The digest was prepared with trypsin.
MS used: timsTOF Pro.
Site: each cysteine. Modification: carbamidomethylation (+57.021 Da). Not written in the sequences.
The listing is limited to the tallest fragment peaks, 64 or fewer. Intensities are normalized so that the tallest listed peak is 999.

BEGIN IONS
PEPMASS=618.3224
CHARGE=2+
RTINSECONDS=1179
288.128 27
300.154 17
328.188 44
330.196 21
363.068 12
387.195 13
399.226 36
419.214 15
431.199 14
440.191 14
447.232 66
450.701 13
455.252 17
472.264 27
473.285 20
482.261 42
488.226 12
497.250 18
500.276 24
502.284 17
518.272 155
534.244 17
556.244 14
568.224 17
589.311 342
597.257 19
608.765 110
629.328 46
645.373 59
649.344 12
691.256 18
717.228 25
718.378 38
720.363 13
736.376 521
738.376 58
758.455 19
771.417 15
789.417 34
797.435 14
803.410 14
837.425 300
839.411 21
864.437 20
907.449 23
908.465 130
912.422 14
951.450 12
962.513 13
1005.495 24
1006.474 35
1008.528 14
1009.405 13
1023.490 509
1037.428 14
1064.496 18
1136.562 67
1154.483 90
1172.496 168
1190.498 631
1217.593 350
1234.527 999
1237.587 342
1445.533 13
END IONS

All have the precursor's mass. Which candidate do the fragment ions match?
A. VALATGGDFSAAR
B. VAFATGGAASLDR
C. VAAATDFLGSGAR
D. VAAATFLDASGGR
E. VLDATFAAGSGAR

Best fit: E
Tally of matched b and y ions: 1 for A, 1 for B, 3 for C, 3 for D and 14 for E.

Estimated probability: 0.99
Interpreted peaks:
300.154	int(LDA)
328.188	b3
399.226	b4
419.214	y9 2+
447.232	y5
482.261	b5-H2O
500.276	b5
518.272	y6
589.311	y7
629.328	b6-H2O
718.378	b7
736.376	y8
771.417	b8-H2O
789.417	b8
837.425	y9
908.465	y10
1006.474	y11-NH3
1023.490	y11
1136.562	y12